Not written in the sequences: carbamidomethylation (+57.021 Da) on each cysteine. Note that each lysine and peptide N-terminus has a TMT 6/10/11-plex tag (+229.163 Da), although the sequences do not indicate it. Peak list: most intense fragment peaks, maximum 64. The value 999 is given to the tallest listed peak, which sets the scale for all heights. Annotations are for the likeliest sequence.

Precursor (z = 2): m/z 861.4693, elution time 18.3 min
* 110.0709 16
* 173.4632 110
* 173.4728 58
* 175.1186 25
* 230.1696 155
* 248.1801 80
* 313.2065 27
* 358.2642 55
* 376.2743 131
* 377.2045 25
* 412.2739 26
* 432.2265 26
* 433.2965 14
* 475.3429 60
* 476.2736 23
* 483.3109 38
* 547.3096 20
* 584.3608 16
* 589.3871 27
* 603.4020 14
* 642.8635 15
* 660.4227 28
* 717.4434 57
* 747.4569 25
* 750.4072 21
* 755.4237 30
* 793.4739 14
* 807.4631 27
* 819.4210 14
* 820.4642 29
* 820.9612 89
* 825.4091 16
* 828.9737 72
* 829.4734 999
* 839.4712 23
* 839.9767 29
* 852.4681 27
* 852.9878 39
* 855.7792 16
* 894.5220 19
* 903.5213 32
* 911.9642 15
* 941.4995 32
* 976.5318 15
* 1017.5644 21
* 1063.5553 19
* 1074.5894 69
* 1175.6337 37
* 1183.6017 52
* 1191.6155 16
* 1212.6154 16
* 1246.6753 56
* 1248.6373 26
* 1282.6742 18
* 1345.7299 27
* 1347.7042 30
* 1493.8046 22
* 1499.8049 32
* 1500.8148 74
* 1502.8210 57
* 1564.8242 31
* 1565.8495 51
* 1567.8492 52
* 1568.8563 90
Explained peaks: 376.27 [y(1)], 475.34 [y(2)], 603.40 [y(3)], 660.42 [y(4)], 717.44 [y(5)], 903.52 [y(6)], 1017.56 [y(7)], 1074.59 [y(8)], 1175.63 [y(9)], 1246.68 [y(10)], 1345.73 [y(11)], 377.20 [b(1)], 476.27 [b(2)], 547.31 [b(3)], 819.42 [b(6)], 358.26 [y(1)-H2O], 412.27 [b(2)-CH4SO], 483.31 [b(3)-CH4SO], 584.36 [b(4)-CH4SO], 755.42 [b(6)-CH4SO], 941.50 [b(7)-CH4SO], 1183.60 [b(10)-CH4SO], 1282.67 [b(11)-CH4SO], 829.47 [precursor-CH4SO++], 852.47 [precursor-H2O++], 230.17 [whole tag]
Possible sequences:
1. M[Oxidation]VATGNWGGQVK | very high, 99%
Modifications: oxidation on M1 | Molecular formula: C70[13C]8H126N18[15N]2O21S | Error: -5.6 ppm | Intensity explained: 60% | Bond coverage: 11 of 11 | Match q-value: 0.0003 | Measured neutral mass: 1720.924 Da

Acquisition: Sample source (organism): Thermochaetoides thermophila. Sample details: strain: CGMCC 3.17990; material: mycelium; medium: CCM medium; time: 3 days growth; temperature: 30, 50 and 55 °C mixed in one TMT set; fraction: 18. Proteins were proteolysed with trypsin. Instrument used: Q Exactive Plus. Fragmentation used: HCD.